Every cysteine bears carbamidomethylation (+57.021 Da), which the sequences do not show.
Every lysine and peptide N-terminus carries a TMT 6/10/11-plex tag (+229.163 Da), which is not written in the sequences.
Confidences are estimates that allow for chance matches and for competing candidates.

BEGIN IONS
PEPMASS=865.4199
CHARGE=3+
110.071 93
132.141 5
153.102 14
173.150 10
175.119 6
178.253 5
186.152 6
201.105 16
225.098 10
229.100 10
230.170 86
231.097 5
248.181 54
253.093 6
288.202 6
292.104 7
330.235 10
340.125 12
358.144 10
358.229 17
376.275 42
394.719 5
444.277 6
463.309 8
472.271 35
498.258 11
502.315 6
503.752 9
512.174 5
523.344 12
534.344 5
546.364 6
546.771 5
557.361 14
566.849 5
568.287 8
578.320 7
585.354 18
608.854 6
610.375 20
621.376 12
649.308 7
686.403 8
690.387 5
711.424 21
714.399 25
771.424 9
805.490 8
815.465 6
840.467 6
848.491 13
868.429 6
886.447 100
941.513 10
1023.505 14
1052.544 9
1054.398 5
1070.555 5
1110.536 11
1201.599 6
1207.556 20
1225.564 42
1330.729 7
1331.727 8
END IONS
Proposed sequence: QNLEGDHSDAPMETETSFK
Confidence: near certain, 99%
Elemental formula: C104[13C]8H174N26[15N]2O40S
Calculated mass: 2593.2372 Da
Precursor error: +0.3 ppm
Explained intensity: 73%
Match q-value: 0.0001
Protein match: Heat shock 70 kDa protein 4L (HSPA4L, O95757)
Position in protein: 501-519
Assigned peaks: 110.071: immonium H | 201.105: internal-PM-CO | 225.098: internal-HS | 229.100: internal-PM | 230.170: tag ion | 231.097: internal-ET | 253.093: internal-DH | 330.235: a1 | 340.125: internal-DHS | 358.144: internal-PME | 358.229: b1 | 376.275: y1 | 444.277: a2 | 472.271: b2 | 523.344: y2 | 546.771: b8-H2O²⁺ | 557.361: a3 | 585.354: b3 | 610.375: y3 | 686.403: a4 | 711.424: y4 | 714.399: b4 | 771.424: b5 | 840.467: y5 | 868.429: b6-H2O | 886.447: b6 | 941.513: y6 | 1023.505: b7 | 1052.544: y7-H2O | 1070.555: y7 | 1110.536: b8 | 1201.599: y8 | 1207.556: b9-H2O | 1225.564: b9

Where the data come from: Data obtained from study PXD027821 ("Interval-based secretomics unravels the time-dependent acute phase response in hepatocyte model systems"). Biological source: Homo sapiens. Conditions of this sample: material: secretome (cell culture supernatant). Peptides were generated by digestion with trypsin. Instrument of acquisition: Q Exactive.